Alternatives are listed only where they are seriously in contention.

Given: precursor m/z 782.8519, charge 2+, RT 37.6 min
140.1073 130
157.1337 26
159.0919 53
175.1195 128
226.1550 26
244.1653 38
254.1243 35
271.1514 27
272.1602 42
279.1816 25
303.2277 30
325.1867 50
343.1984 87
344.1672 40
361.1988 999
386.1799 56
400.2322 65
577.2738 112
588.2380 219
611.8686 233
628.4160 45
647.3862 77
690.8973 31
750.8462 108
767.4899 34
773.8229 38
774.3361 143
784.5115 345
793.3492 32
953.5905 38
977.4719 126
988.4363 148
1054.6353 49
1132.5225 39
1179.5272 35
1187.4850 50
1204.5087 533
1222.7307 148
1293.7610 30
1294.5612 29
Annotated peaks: 159.0919 = W immonium; 175.1195 = y1; 254.1243 = b2-NH3; 271.1514 = b2; 361.1988 = y2; 386.1799 = b3; 577.2738 = y4; 588.2380 = b5; 774.3361 = parent-NH3++; 793.3492 = y6; 977.4719 = y7; 988.4363 = b8; 1179.5272 = y9; 1187.4850 = b10-NH3; 1204.5087 = b10; 1294.5612 = y10
ID: NRDSDK[Propionyl]TDTDWR
Confidence: fairly confident
Also possible: none close
Elemental formula: C63H97N21O26
Mass error: -1.4 ppm
Backbone bonds with an ion: 7 of 11
From protein: Eukaryotic translation initiation factor 4B (EIF4B, P23588)
Observed mass: 1563.689 Da
Residues the ladder does not order: N1-R2, S4-D5, T7-D8, T9-D10

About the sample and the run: The sample analysed here came from Homo sapiens. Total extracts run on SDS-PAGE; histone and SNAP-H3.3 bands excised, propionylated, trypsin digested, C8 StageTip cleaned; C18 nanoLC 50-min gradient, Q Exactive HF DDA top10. Conditions of this sample: strain: U2OS; material: cells (histone gel bands from total extract). Peptides were generated by digestion with trypsin. How were the spectra acquired? On Q Exactive HF, using HCD.